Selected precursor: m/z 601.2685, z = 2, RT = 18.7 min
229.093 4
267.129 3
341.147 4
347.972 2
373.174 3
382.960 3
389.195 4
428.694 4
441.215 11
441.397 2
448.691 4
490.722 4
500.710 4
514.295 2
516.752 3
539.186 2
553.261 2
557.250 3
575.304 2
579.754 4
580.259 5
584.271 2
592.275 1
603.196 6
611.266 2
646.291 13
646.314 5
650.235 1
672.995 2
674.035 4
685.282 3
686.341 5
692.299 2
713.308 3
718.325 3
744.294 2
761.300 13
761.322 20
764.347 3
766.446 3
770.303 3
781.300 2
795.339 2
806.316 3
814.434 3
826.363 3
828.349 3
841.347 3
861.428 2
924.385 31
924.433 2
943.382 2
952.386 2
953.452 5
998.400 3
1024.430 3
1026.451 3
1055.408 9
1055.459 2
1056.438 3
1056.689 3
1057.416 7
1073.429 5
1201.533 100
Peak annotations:
y3 +YMK: 441.215
y5 +ED: 685.282
b3 +TMR: 389.195
b5 +QE: 646.291
b6 +D: 761.322
b7 +Y: 924.385
b6-NH3: 744.294
parent: 1201.533
Best candidate: TMRQEDYMK, 99%
Elemental formula: C49H80N14O17S2; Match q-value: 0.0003; Stretches of unproven order: T1-R3, M8-K9

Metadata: The sample is from Homo sapiens. Sample conditions: strain: FreeStyle 293-F; material: cells; treatment: vehicle (DMSO); time: 10 min. The peptides result from digestion with trypsin.